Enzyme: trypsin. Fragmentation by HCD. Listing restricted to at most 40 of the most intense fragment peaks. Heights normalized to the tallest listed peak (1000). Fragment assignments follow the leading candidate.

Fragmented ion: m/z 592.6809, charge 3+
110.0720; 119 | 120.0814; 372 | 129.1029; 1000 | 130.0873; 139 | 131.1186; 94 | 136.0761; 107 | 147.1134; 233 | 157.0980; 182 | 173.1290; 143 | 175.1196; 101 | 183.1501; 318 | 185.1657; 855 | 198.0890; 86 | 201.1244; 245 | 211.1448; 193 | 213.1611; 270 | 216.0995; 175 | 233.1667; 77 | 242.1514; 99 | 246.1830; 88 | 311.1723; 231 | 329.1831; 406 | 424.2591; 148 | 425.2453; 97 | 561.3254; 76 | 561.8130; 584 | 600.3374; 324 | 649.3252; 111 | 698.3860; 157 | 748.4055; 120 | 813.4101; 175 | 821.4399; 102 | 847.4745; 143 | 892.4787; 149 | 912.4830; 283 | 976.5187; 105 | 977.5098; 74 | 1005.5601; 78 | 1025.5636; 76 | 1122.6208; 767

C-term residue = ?
Lysine, symbol K.

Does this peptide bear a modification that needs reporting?
Nope.

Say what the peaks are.
147.1134: y1+, 561.3254: y5+, 698.3860: y6+, 813.4101: y7+, 912.4830: y8+, 1025.5636: y9+, 1122.6208: y10+, 561.8130: y10++, 213.1611: b2+, 129.1029: y1-H2O+, 130.0873: y1-NH3+, 185.1657: a2+, 173.1290: internal-SL-CO, 183.1501: internal-IP-CO, 198.0890: internal-QS-H2O, 201.1244: internal-SL, 211.1448: internal-IP, 216.0995: internal-QS, 242.1514: internal-LQ, 311.1723: internal-LQS-H2O, 329.1831: internal-LQS, 110.0720: immonium H

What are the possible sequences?
VLQSLIPIVDHSVVEK (secure)